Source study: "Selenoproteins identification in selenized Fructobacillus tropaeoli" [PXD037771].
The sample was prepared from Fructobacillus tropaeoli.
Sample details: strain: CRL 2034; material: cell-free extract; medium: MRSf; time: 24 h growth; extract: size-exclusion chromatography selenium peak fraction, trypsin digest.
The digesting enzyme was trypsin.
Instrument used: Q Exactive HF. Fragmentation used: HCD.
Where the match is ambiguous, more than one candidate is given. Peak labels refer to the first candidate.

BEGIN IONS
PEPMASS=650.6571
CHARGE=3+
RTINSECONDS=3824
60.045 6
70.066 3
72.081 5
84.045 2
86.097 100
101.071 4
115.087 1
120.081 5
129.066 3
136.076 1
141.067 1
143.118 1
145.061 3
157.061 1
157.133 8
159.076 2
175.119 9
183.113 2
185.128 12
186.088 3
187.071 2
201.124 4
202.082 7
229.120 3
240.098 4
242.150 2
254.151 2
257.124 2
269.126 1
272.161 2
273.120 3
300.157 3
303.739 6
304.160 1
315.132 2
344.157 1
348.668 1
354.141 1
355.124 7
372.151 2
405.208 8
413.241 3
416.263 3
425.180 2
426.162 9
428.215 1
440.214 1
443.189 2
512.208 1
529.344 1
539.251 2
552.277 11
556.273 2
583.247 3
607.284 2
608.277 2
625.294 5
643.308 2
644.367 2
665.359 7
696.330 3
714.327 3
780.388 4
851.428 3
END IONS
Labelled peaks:
mz,ion
60.045,Imm-S
84.045,Imm-E-H2O
86.097,Imm-L/I
101.071,a1
120.081,Imm-F
129.066,int(GA)
141.067,int(SA-H2O)
145.061,int(SG)
157.133,int(AL-CO)
159.076,int(SA)
175.119,y1
183.113,int(LS-H2O)
185.128,int(AL)
186.088,int(GGA)
187.071,int(DA)
201.124,int(LS)
202.082,int(SGG)
229.120,int(DL)
240.098,b2-NH3
254.151,int(ALS-H2O)
257.124,b2
272.161,int(ALS)
273.120,int(SGGA)
300.157,int(DAL)
304.160,y2
315.132,int(QDA)
344.157,a3
354.141,b3-H2O
355.124,b3-NH3
372.151,b3
405.208,y3
425.180,b4-H2O
426.162,b4-NH3
428.215,int(QDAL)
443.189,b4
539.251,b5-NH3
552.277,y4
556.273,b5
625.294,b6-H2O
643.308,b6
665.359,y5
696.330,b7-H2O
780.388,y6
851.428,y7
Candidate peptides:
- QQDALSALSGGAADLFTER (confident)
Modifications: none; Formula: C82H132N24O31; Mass error: +0.2 ppm; Share of listed intensity explained: 86%; Bond coverage: 12 of 18; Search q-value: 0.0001; Taxon: Fructobacillus tropaeoli; Precursor neutral mass: 1948.949 Da; Order taken from the database: A7-A12